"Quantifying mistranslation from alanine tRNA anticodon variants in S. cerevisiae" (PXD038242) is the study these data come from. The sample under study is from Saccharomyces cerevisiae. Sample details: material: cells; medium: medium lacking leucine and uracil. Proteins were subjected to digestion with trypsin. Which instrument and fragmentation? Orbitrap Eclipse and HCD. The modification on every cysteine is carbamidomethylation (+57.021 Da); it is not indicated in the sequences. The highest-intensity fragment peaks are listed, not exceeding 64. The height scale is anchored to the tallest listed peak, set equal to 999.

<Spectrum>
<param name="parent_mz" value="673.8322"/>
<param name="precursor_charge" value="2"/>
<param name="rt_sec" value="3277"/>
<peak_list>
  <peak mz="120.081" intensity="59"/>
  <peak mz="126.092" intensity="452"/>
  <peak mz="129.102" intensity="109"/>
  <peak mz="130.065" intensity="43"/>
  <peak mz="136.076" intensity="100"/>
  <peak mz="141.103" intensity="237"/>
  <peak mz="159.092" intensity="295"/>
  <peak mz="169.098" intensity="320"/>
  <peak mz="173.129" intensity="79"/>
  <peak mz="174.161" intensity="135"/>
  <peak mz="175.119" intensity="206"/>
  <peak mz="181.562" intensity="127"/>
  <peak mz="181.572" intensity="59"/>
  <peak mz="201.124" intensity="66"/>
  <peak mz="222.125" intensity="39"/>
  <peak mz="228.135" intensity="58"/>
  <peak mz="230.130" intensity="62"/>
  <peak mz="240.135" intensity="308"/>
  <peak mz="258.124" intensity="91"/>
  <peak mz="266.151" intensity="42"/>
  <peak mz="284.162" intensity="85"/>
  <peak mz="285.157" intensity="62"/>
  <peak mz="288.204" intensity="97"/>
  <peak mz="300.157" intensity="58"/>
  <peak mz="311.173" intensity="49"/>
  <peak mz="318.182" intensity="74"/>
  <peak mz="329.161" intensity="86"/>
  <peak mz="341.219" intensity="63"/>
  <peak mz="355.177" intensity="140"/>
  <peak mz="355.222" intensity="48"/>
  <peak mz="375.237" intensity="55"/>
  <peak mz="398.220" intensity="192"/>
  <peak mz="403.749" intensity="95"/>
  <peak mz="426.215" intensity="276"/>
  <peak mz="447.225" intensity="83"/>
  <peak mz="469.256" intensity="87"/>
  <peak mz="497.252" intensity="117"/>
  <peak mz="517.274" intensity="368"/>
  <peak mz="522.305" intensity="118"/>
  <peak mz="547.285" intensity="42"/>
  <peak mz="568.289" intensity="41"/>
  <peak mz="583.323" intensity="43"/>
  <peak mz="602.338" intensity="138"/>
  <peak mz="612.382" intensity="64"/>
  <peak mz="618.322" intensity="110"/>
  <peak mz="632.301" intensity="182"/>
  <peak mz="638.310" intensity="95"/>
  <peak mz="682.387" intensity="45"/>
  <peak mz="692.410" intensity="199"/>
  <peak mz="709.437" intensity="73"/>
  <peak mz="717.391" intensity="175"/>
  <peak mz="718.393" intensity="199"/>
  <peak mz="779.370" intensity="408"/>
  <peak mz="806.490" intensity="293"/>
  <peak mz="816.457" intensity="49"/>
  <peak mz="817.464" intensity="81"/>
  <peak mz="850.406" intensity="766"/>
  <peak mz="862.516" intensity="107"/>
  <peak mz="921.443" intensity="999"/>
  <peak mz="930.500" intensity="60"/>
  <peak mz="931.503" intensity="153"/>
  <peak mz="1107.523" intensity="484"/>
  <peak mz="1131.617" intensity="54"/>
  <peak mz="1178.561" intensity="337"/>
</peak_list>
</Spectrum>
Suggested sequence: APAWAAFDGK(ac)DR
Est. probability: 99%
Other contenders: nothing close
Mods: acetylation on K10
Formula: C61H87N17O18
Theoretical neutral mass: 1345.6415 Da
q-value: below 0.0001
Protein: NAD(+) kinase (UTR1, P21373)
Location: 394-405
Species: Saccharomyces cerevisiae
Order not fixed by the main ion series: G9-D11
Peak labels: imm(F) = 120.08, imm(K(ac)-NH3) = 126.09, a2 = 141.10, imm(W) = 159.09, b2 = 169.10, y1 = 175.12, b3-H2O = 222.13, int GK(ac) = 228.14, int AW-CO = 230.13, b3 = 240.14, int AW = 258.12, int AWA = 329.16, int PAW = 355.18, a4 = 398.22, b4 = 426.22, a5 = 469.26, b5 = 497.25, y4 = 517.27, b6 = 568.29, y5 = 632.30, y11 2+ = 638.31, y6 = 779.37, y7 = 850.41, y8 = 921.44, y9 = 1107.52, y10 = 1178.56